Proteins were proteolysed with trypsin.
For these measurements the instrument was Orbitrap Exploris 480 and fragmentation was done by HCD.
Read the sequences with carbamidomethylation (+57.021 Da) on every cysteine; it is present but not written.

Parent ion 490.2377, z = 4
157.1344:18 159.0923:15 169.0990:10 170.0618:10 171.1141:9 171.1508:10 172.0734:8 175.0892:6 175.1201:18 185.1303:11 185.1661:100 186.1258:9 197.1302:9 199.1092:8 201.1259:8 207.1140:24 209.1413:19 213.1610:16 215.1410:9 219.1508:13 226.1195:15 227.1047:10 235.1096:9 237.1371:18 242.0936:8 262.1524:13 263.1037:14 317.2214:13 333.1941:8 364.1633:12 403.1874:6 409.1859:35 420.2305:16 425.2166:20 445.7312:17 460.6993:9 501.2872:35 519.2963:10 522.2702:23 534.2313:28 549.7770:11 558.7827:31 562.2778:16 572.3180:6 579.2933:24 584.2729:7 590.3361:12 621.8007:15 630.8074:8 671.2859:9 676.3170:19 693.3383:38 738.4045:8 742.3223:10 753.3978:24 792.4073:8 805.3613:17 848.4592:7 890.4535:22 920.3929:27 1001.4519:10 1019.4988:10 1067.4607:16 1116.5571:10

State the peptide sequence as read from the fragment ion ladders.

The precursor is at m/z 490.2377, its charge is 4+, and its neutral mass is 1956.922 Da.

y ladder as read from the C-terminus, with water plus a proton (19.018) as the base:
y1 175.1201: +156.1023 = R
y2 262.1524: +87.0323 = S
y3 425.2166: +163.0642 = Y
y4 562.2778: +137.0612 = H
y5 676.3170: +114.0392 = N
y6 805.3613: +129.0443 = E
y7 920.3929: +115.0316 = D
y8 1067.4607: +147.0678 = F
Difference between MH+ and the last y ion: 890.47 = unidentified residues

Stepping through the b ions from the N-terminus, beginning from a proton (1.007):
b2 237.1371: +236.1298 = possibly H + V (order not shown)
b4 409.1859: +172.0488 = possibly D + G (order not shown)
b5 522.2702: +113.0843 = L/I
b6 579.2933: +57.0231 = G
b7 693.3383: +114.0450 = N
b8 792.4073: +99.0690 = V

Given the precursor mass, the b ion at 792.4073 and the y ion at 1067.4607 break bonds that are 99.07 apart: V

These singly charged ions give only part of the sequence: <236.1298><172.0488>LGNVVFDENHYSR. Leu and Ile weigh the same, so both are written L.

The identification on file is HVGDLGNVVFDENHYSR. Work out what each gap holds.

236.1298 = HV (calculated 236.127)
172.0488 = GD (calculated 172.048)
Calculated mass 1956.908 Da; observed 1956.922 Da.

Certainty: 99%
Peak labels: 175.1201 is y_1 | 209.1413 is a_2 | 237.1371 is b_2 | 262.1524 is y_2 | 403.1874 is y_6++ | 409.1859 is b_4 | 425.2166 is y_3 | 460.6993 is y_7++ | 522.2702 is b_5 | 534.2313 is y_8++ | 562.2778 is y_4 | 579.2933 is b_6 | 676.3170 is y_5 | 693.3383 is b_7 | 792.4073 is b_8 | 805.3613 is y_6 | 920.3929 is y_7 | 1067.4607 is y_8